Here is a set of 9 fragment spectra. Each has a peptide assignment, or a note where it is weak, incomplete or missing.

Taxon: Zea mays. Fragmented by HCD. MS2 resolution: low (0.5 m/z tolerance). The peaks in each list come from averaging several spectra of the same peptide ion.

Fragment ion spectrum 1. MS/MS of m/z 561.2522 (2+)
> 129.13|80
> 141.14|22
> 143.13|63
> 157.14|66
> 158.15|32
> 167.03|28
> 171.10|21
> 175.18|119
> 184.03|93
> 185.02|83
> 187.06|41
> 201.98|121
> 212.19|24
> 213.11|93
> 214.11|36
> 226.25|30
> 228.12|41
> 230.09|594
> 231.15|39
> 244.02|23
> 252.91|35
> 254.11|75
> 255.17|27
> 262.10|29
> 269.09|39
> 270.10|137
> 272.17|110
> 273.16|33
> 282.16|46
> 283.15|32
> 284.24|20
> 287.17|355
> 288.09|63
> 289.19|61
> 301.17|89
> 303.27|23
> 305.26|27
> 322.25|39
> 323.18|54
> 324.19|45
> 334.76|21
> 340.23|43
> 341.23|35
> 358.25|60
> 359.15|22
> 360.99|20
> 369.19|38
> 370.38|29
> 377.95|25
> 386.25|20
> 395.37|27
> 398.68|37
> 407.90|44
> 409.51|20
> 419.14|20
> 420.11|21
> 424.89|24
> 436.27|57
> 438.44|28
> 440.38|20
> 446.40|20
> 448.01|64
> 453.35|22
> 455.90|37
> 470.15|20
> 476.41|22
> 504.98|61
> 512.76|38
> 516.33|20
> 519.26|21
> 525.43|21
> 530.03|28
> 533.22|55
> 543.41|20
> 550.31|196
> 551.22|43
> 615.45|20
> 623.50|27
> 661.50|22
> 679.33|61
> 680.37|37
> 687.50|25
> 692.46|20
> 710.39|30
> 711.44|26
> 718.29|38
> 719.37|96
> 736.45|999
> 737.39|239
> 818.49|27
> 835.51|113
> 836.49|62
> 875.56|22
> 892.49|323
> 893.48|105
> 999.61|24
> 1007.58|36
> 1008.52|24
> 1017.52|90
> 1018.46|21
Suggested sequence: NDGVGENFNR, 0.99
Backbone bonds with an ion: 9 of 9
Order not shown by the fragments: none
Labelled peaks: 157.14 (y1-H2O), 175.18 (y1), 212.19 (b2-H2O), 213.11 (b2-NH3), 230.09 (b2), 269.09 (b3-H2O), 270.10 (b3-NH3), 272.17 (y2-NH3), 287.17 (b3), 289.19 (y2), 358.25 (a4), 369.19 (b4-NH3), 386.25 (b4), 436.27 (y3), 550.31 (y4), 551.22 (y4 iso1), 679.33 (y5), 719.37 (y6-NH3), 736.45 (y6), 737.39 (y6 iso1), 835.51 (y7), 836.49 (y7 iso1), 892.49 (y8), 893.48 (y8 iso1), 1007.58 (y9), 1008.52 (y9 iso1)

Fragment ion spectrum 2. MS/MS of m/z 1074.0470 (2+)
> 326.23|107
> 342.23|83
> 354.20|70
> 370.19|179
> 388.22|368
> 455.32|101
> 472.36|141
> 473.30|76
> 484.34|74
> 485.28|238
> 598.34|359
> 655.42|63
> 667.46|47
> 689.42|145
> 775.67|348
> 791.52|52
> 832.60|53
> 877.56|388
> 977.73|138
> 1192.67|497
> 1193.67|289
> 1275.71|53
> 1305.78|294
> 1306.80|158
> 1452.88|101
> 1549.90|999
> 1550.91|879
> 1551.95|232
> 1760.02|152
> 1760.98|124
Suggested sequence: NSADPLPFLSEVSTSDLVGAK, 0.90
Backbone bonds with an ion: 8 of 20
Order not shown by the fragments: N1-D4, S10-V12, S13-T14, S15-K21
Labelled peaks: 370.19 (b4-H2O), 388.22 (b4), 485.28 (b5), 598.34 (b6), 667.46 (a7), 689.42 (y7), 775.67 (y15^2), 877.56 (y9), 1192.67 (y12), 1193.67 (y12 iso1), 1305.78 (y13), 1306.80 (y13 iso1), 1452.88 (y14), 1549.90 (y15), 1550.91 (y15 iso1), 1760.02 (y17), 1760.98 (y17 iso1)

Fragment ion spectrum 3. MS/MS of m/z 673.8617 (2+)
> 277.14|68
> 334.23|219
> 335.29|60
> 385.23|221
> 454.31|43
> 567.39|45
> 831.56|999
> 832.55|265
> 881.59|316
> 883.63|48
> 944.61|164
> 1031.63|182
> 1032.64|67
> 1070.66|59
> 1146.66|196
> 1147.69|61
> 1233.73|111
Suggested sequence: LSDSISVIEDLR, 0.90
Backbone bonds with an ion: 4 of 11
Order not shown by the fragments: S4-I5, S6-R12
Labelled peaks: 385.23 (b4-H2O), 831.56 (y7), 832.55 (y7 iso1), 944.61 (y8 or b9), 1031.63 (y9), 1032.64 (y9 iso1), 1146.66 (y10), 1147.69 (y10 iso1), 1233.73 (y11)

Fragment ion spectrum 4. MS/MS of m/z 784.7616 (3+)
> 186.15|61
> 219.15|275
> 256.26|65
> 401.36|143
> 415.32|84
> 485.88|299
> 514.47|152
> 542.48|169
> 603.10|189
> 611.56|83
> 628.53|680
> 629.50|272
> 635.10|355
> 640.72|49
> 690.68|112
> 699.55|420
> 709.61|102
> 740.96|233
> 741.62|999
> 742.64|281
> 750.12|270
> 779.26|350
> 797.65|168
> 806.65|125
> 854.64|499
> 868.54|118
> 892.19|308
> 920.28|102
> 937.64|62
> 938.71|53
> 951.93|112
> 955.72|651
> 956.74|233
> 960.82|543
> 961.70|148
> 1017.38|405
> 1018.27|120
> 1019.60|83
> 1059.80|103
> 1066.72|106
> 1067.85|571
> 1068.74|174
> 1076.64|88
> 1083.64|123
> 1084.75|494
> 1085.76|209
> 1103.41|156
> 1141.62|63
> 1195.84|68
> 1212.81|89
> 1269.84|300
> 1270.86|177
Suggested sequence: M(+15.99)ATLHRDELGQETLLNLLLR, 0.99
Backbone bonds with an ion: 15 of 19
Order not shown by the fragments: R6-E8, L18-R20
Labelled peaks: 219.15 (b2), 401.36 (y3), 415.32 (b4-H2O), 485.88 (b8^2), 514.47 (y4), 542.48 (b9^2), 628.53 (y5), 629.50 (y5 iso1), 635.10 (b11^2), 640.72 (y16^3), 699.55 (b12^2), 740.96 (b13-H2O^2), 741.62 (y6), 742.64 (y6 iso1), 750.12 (b13^2), 797.65 (b14-H2O^2), 806.65 (b14^2), 854.64 (y7), 892.19 (y15^2), 920.28 (b16^2), 937.64 (y8-H2O), 955.72 (y8), 956.74 (y8 iso1), 960.82 (y16^2), 1017.38 (y17^2), 1066.72 (y9-H2O), 1067.85 (y18^2), 1083.64 (b9), 1084.75 (y9), 1085.76 (y9 iso1), 1103.41 (y19^2), 1195.84 (y10-NH3), 1212.81 (y10), 1269.84 (y11), 1270.86 (y11 iso1)

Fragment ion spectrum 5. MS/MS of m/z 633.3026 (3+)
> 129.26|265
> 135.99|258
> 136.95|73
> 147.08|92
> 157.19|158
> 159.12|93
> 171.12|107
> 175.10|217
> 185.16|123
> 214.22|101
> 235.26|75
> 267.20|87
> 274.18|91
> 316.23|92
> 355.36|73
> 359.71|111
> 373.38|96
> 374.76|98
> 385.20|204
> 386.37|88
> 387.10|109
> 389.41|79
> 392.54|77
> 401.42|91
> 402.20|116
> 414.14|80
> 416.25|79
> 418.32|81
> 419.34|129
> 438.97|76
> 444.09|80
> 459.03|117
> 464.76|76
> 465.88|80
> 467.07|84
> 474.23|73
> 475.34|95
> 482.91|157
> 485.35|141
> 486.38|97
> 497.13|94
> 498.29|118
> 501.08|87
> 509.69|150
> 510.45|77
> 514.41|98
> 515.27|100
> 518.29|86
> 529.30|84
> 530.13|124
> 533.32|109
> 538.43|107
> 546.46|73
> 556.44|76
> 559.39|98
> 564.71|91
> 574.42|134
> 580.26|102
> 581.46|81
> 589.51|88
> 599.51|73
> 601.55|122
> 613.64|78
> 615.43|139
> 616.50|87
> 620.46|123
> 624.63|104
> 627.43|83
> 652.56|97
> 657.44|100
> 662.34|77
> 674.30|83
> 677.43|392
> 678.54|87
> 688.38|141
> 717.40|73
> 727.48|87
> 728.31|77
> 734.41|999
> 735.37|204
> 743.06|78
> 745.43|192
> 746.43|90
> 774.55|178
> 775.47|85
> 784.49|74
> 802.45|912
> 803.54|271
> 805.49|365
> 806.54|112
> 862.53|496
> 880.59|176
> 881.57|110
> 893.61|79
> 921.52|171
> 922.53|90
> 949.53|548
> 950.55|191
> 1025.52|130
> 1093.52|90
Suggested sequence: RATSSAGGGGFSGAGGSNMLR, 0.99
Backbone bonds with an ion: 13 of 20
Order not shown by the fragments: R1-S4, S5-G7, F11-S12, M19-L20
Labelled peaks: 157.19 (y1-H2O), 175.10 (y1), 316.23 (b7^2), 373.38 (b9^2), 416.25 (b4), 419.34 (y3), 485.35 (b5-H2O), 533.32 (y4), 546.46 (a6), 556.44 (b6-H2O), 620.46 (y5), 627.43 (precursor-H2O^3), 677.43 (y6), 678.54 (y6 iso1), 688.38 (b8), 734.41 (y7), 735.37 (y7 iso1), 745.43 (b9), 746.43 (b9 iso1), 784.49 (b10-H2O), 802.45 (b10), 803.54 (b10 iso1), 805.49 (y8), 806.54 (y8 iso1), 862.53 (y9), 949.53 (y10 or b11), 1093.52 (b13)

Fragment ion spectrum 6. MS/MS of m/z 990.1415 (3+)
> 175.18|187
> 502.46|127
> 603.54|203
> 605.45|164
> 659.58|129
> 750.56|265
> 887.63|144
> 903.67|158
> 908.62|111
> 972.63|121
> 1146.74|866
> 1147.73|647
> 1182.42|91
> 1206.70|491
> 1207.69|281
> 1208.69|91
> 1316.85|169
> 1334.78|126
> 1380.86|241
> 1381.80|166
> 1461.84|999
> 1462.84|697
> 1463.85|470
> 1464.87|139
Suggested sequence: LPSPM(+15.99)GESAVDC(+57.02)GSLASM(+15.99)PDIAFTIGGKK, 0.60
Labelled peaks: 502.46 (y5), 603.54 (y6), 659.58 (b13^2), 750.56 (y7), 1146.74 (y11), 1147.73 (y11 iso1), 1380.86 (y13), 1381.80 (y13 iso1)

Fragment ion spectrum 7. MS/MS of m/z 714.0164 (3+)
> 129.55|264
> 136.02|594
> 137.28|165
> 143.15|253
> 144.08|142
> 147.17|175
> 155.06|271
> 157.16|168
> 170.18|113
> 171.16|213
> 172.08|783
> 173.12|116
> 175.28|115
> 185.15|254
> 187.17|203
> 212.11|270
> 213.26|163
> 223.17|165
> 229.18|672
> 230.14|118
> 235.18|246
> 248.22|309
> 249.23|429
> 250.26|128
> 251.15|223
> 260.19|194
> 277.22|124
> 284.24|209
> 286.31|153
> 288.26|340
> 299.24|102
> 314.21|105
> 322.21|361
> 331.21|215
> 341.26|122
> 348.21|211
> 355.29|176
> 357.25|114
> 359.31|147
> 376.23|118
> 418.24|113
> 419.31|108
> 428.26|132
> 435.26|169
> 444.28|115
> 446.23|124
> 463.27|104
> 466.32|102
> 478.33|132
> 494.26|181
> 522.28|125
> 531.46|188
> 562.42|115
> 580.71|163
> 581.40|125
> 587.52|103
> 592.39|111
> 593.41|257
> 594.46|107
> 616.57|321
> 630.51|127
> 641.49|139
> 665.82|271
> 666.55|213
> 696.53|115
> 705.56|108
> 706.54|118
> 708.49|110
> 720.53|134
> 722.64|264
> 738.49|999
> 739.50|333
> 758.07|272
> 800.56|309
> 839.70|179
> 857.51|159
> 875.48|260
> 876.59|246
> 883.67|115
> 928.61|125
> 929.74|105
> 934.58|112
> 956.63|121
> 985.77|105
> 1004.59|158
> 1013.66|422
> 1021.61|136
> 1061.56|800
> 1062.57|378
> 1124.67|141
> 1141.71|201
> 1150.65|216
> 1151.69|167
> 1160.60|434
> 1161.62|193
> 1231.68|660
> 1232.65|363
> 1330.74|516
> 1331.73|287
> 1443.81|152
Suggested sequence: NGGFSYAIVAVGEHPYTETK, 0.99
Backbone bonds with an ion: 18 of 19
Order not shown by the fragments: T17-E18
Labelled peaks: 136.02 (imm Y), 147.17 (y1), 172.08 (b2), 212.11 (b3-NH3), 229.18 (b3), 248.22 (y2), 348.21 (a4), 376.23 (b4), 435.26 (a5), 446.23 (b5-NH3), 463.27 (b5), 478.33 (y4), 531.46 (y9^2 or b11-H2O^2), 616.57 (y11^2), 641.49 (y5), 665.82 (y12^2), 722.64 (y13^2), 738.49 (y6), 739.50 (y6 iso1), 758.07 (y14^2), 839.70 (y15^2), 857.51 (y7-H2O), 875.48 (y7), 956.63 (y17^2), 1004.59 (y8), 1013.66 (y19^2), 1061.56 (y9), 1062.57 (y9 iso1), 1160.60 (y10), 1161.62 (y10 iso1), 1231.68 (y11), 1232.65 (y11 iso1), 1330.74 (y12), 1331.73 (y12 iso1), 1443.81 (y13)

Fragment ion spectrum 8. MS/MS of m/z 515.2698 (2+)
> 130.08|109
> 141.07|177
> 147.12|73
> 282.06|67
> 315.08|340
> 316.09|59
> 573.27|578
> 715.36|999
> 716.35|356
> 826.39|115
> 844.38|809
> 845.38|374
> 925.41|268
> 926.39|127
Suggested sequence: NAEAAGEVLR, 0.90
Backbone bonds with an ion: 3 of 9
Protein's organism: Zea mays
Order not shown by the fragments: N1-A2, G6-R10
Labelled peaks: 315.08 (b3), 573.27 (y5), 715.36 (y7), 716.35 (y7 iso1), 826.39 (y8-H2O), 844.38 (y8), 845.38 (y8 iso1)

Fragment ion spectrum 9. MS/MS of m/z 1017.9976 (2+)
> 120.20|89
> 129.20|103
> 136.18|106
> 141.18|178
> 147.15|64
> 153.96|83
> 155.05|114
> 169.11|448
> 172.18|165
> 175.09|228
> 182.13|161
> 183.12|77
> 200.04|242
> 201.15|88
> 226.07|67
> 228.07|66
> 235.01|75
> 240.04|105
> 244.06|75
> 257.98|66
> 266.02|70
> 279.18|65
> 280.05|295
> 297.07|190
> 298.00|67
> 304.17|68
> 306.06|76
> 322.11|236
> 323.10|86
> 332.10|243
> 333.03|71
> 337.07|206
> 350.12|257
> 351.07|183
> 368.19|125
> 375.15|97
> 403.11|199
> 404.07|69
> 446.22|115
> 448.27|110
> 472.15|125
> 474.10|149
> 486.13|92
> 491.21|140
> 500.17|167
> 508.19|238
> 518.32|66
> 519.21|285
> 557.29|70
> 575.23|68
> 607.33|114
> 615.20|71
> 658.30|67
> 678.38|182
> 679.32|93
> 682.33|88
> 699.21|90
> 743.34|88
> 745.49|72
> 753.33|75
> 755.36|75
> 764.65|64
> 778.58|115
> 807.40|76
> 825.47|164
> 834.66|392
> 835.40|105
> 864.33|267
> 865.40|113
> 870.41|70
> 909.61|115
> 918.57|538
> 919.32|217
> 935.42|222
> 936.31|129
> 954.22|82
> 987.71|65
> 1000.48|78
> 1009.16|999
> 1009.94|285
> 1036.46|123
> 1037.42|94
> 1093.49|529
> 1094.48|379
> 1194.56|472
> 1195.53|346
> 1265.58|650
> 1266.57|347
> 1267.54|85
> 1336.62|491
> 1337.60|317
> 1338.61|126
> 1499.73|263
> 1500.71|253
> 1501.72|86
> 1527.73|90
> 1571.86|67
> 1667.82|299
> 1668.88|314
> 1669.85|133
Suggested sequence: QAPAPAYAATGTAGEAVGEFR, 0.99
Backbone bonds with an ion: 18 of 20
Order not shown by the fragments: P5-A6, G18-E19
Labelled peaks: 136.18 (imm Y), 172.18 (a2), 175.09 (y1), 182.13 (b2-H2O), 200.04 (b2), 279.18 (b3-H2O), 280.05 (b3-NH3), 297.07 (b3), 304.17 (y2-H2O), 322.11 (y2), 350.12 (b4-H2O), 368.19 (b4), 448.27 (b5-NH3), 491.21 (y4-NH3), 508.19 (y4), 518.32 (b6-H2O), 519.21 (b6-NH3), 607.33 (y5), 678.38 (y6), 679.32 (y6 iso1), 682.33 (b7-NH3), 699.21 (b7), 753.33 (b8-NH3), 807.40 (y7), 825.47 (y17-H2O^2), 834.66 (y17^2), 864.33 (y8), 865.40 (y8 iso1), 870.41 (y18^2), 909.61 (y19-H2O^2), 918.57 (y19^2), 935.42 (y9), 936.31 (y9 iso1), 954.22 (y20^2), 1009.16 (precursor-H2O^2), 1036.46 (y10), 1037.42 (y10 iso1), 1093.49 (y11), 1094.48 (y11 iso1), 1194.56 (y12), 1195.53 (y12 iso1), 1265.58 (y13), 1266.57 (y13 iso1), 1336.62 (y14), 1337.60 (y14 iso1), 1499.73 (y15), 1500.71 (y15 iso1), 1527.73 (b17), 1667.82 (y17), 1668.88 (y17 iso1)